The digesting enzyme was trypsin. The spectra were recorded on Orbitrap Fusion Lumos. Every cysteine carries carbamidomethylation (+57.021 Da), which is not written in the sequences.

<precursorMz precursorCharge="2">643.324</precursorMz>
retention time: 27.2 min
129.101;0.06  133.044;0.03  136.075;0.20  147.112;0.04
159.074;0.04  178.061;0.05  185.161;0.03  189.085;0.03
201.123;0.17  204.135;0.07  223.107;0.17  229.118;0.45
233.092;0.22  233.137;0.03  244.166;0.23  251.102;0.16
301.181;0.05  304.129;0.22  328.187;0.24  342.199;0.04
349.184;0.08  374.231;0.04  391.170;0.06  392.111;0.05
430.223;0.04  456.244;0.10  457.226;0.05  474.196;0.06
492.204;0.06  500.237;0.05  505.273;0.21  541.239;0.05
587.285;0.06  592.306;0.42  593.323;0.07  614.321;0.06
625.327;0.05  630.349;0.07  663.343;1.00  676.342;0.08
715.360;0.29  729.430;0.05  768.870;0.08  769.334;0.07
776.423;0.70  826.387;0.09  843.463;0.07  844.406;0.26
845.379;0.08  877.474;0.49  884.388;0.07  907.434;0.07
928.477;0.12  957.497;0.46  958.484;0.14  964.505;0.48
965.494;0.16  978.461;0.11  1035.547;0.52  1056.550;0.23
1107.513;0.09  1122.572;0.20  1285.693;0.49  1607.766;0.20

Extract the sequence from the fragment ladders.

The precursor at m/z 643.324, charge 2+, has a neutral mass of 1284.633 Da.

The y series is read from the C-terminus and starts from water plus a proton (19.018):
y(n) 349.184: +330.166 = a gap, left open
y(n) 505.273: +156.089 = a gap consistent with R, or G + V
y(n) 592.306: +87.033 = S
y(n) 663.343: +71.037 = A
y(n) 776.423: +113.080 = L/I
y(n) 877.474: +101.051 = T
y(n) 964.505: +87.031 = S
y(n) 1035.547: +71.042 = A
y(n) 1122.572: +87.025 = S
Delta (MH+ - last y): 163.07 = Y

So far the sequence reads YSASTLAS(156.089 Da)(330.166 Da), with masses in place of the unread parts. L is written for L/I.

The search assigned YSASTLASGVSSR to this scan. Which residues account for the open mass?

156.089: GV, 156.090 by calculation
330.166: SSR, 330.165 by calculation
Whole peptide: calculated 1284.631 Da, measured 1284.633.

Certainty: confident
Annotation: 136.08 is immonium Y; 189.09 is int. ST; 223.11 is a2+; 233.09 is b2-H2O+; 251.10 is b2+; 304.13 is b3-H2O+; 349.18 is y3+; 492.20 is b5-H2O+; 505.27 is y5+; 592.31 is y6+; 663.34 is y7+; 776.42 is y8+; 877.47 is y9+; 964.51 is y10+; 1035.55 is y11+; 1122.57 is y12+